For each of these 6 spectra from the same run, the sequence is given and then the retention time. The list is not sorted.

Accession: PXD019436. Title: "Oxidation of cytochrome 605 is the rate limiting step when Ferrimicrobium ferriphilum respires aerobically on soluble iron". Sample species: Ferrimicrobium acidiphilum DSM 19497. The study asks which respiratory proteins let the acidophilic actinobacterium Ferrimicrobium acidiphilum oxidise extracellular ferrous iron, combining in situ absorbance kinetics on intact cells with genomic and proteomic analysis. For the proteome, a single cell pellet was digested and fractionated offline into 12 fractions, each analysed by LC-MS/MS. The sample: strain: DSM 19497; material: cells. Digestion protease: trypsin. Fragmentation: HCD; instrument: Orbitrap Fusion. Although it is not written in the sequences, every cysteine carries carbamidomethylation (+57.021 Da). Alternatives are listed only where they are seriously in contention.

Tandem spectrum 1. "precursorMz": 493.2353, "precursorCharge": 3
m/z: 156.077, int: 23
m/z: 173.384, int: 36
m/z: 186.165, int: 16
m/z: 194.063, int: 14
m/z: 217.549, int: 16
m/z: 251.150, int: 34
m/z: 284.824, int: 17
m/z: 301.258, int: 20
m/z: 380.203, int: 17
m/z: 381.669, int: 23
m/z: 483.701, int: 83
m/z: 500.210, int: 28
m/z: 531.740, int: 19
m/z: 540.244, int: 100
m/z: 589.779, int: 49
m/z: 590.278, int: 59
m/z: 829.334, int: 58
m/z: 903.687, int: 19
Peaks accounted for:
mz,ion
156.077,y1
251.150,LH internal
483.701,y8 2+
500.210,y4
540.244,y9 2+
589.779,y10 2+
590.278,y10 2+ isotope
829.334,y7
Assignment: EGIVLHEAESQEH
Match confidence: confident
Elution time: 22.0 minutes

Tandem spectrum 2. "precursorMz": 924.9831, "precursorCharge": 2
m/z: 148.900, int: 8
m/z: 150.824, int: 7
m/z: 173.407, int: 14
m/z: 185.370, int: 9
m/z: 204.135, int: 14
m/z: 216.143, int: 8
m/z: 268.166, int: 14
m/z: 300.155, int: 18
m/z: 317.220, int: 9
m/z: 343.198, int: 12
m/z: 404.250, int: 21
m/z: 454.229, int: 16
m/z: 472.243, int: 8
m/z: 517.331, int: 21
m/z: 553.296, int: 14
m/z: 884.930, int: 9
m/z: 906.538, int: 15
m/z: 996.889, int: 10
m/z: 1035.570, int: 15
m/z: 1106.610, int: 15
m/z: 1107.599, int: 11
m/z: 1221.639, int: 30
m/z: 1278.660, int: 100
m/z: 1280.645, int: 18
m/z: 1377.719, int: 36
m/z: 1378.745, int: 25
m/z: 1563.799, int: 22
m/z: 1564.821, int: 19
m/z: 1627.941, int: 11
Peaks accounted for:
mz,ion
204.135,y2
268.166,b3-H2O
300.155,IGE internal
317.220,y3
343.198,b4
404.250,y4
454.229,b5-H2O
472.243,b5
517.331,y5
553.296,b6-H2O
906.538,y8
1035.570,y9
1106.610,y10
1221.639,y11
1278.660,y12
1377.719,y13
1563.799,y15
Assignment: ATIGEVGN[Deamidated]AEFELLSIGK
Match confidence: confident
Elution time: 41.3 minutes

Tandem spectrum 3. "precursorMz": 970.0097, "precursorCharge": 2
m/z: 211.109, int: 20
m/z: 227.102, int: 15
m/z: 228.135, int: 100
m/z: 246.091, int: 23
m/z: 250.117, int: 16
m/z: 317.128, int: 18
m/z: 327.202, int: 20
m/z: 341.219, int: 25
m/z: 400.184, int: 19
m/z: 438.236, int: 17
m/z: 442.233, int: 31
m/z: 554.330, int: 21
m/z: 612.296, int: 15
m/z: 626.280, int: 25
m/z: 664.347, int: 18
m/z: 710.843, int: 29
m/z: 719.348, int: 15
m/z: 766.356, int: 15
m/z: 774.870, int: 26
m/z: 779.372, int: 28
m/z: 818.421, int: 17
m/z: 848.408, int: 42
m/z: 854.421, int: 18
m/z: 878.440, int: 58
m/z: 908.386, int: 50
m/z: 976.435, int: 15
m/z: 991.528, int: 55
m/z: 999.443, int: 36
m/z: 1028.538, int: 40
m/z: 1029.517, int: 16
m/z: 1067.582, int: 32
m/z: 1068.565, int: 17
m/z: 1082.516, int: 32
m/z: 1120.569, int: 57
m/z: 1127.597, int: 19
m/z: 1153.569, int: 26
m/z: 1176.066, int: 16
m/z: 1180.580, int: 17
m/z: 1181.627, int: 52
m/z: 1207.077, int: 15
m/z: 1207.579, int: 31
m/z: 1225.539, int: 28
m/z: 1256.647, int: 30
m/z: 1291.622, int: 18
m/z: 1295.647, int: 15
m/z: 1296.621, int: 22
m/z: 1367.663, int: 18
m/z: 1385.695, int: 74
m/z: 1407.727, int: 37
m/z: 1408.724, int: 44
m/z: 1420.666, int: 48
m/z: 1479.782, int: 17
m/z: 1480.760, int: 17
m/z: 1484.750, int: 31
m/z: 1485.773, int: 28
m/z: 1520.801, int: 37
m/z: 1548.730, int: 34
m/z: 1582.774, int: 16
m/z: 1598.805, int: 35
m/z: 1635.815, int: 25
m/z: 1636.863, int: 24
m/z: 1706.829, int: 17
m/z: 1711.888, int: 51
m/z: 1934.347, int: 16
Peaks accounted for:
mz,ion
211.109,b2-NH3
228.135,b2
327.202,LNV internal
341.219,b3
438.236,b4-NH3
554.330,b5
818.421,b14 2+
854.421,y8-H2O
1028.538,y9
1067.582,b9
1127.597,y10
1181.627,b10
1256.647,y11
1385.695,y12
1407.727,b12
1408.724,b12 isotope
1484.750,y13
1520.801,b13
1598.805,y14
1711.888,y15
Assignment: VQLNVEEVRNPELDATL
Match confidence: confident
Elution time: 36.1 minutes

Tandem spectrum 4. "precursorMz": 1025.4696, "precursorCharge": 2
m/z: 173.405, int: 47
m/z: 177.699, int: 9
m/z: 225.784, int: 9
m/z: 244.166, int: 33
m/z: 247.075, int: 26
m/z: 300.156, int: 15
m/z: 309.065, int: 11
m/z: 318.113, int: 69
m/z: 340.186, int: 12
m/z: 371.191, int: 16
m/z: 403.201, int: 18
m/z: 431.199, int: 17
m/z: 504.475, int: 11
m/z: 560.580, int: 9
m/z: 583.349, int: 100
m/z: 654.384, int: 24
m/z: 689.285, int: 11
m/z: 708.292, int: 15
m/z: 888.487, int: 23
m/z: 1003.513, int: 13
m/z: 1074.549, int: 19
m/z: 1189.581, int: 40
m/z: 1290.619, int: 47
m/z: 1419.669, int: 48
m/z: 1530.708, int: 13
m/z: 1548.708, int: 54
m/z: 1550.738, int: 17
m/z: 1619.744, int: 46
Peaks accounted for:
mz,ion
244.166,y2
247.075,b2
300.156,DAL internal
318.113,b3
340.186,PLE internal
371.191,DALA internal
403.201,a4
431.199,b4
583.349,y5
654.384,y6
888.487,y8
1003.513,y9
1074.549,y10
1189.581,y11
1290.619,y12
1419.669,y13
1530.708,y14-H2O
1548.708,y14
1619.744,y15
Assignment: MDALAEQ[Deamidated]TDADSFAPLEPK
Match confidence: confident
Elution time: 37.5 minutes

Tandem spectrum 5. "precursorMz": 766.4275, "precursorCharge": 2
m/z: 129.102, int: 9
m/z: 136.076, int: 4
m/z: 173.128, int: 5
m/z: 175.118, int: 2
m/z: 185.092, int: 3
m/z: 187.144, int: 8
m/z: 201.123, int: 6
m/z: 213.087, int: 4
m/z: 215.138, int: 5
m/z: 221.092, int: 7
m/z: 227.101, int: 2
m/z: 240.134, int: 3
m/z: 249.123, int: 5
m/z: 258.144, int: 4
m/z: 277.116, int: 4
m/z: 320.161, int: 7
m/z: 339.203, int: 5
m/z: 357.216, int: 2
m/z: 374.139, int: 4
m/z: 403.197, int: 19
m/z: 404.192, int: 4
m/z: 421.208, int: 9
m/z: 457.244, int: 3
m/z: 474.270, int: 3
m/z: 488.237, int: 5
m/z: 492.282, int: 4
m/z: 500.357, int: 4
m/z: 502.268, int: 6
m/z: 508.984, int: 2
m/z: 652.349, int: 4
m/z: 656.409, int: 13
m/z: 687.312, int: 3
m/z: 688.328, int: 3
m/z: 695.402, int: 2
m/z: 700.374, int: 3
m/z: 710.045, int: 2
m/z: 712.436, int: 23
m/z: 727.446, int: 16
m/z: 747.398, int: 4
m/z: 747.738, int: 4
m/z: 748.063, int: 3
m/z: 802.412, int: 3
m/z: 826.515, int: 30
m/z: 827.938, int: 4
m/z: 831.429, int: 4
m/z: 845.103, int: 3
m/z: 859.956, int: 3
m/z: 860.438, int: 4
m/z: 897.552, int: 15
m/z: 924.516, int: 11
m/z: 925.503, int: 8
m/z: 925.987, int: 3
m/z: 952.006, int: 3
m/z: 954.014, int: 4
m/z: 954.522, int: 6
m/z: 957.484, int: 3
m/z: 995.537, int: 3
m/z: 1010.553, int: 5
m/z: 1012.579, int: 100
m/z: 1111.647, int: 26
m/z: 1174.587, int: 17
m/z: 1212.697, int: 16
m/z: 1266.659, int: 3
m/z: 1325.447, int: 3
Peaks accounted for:
mz,ion
136.076,immonium Y
173.128,VT-CO internal
175.118,y1
187.144,LT-CO internal
201.123,VT internal
215.138,LT internal
221.092,b2
240.134,GVT-H2O internal
258.144,GVT internal
320.161,b3
339.203,AVAP internal
357.216,GVTV internal
403.197,b4-H2O
421.208,b4
502.268,b5-H2O
656.409,y6
688.328,b7-H2O
727.446,y7
826.515,y8
897.552,y9
1012.579,y10
1111.647,y11
1212.697,y12
Assignment: YGVTVN[Deamidated]AVAPVALTR
Match confidence: confident
Elution time: 33.1 minutes

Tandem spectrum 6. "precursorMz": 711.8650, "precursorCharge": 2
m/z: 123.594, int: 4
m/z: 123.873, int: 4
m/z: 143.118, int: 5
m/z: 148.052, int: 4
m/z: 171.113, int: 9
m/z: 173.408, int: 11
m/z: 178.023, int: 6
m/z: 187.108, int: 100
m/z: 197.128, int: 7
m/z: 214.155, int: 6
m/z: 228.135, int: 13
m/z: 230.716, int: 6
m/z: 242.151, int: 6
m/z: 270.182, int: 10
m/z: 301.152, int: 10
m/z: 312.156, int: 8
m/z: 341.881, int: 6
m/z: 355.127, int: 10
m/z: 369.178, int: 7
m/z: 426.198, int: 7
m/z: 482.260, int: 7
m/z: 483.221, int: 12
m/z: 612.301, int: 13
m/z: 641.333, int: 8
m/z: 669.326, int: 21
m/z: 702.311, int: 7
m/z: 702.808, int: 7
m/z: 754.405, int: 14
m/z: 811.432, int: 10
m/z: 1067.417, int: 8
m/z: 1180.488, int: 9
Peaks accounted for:
mz,ion
143.118,a2
171.113,b2
187.108,y2
197.128,PV internal
228.135,VQ internal
270.182,b3
301.152,y3
312.156,PVD internal
369.178,GPVD internal
426.198,PVDN internal
612.301,y6
641.333,b6
669.326,y7
754.405,b7
811.432,b8
Assignment: GLVQQDLGPVDNPA
Match confidence: confident
Elution time: 33.2 minutes